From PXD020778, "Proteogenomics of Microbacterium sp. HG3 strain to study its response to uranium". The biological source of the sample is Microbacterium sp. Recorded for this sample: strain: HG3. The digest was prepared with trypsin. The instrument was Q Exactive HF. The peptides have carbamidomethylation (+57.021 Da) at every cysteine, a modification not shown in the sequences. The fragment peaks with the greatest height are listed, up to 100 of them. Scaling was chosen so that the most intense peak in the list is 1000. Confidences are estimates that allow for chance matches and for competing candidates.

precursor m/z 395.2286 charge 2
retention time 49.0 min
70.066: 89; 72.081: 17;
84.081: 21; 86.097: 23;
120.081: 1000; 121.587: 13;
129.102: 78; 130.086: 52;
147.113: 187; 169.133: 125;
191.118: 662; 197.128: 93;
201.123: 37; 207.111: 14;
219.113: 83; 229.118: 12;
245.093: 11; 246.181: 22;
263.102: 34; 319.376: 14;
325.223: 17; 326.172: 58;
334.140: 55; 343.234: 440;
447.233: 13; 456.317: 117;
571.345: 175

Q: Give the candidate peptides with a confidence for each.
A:
- AFDLPVK	0.99

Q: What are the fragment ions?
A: P immonium at 70.066; V immonium at 72.081; K-NH3 immonium at 84.081; L/I immonium at 86.097; F immonium at 120.081; y1-H2O at 129.102; y1-NH3 at 130.086; y1 at 147.113; int PV-CO at 169.133; a2 at 191.118; int PV at 197.128; int DL-CO at 201.123; b2 at 219.113; int DL at 229.118; y2 at 246.181; int FD at 263.102; y3-H2O at 325.223; int DLP at 326.172; b3 at 334.140; y3 at 343.234; y4 at 456.317; y5 at 571.345

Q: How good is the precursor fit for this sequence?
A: Theoretical m/z = 395.2289, thus error = -0.8 ppm.

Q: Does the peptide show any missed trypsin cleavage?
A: No, none.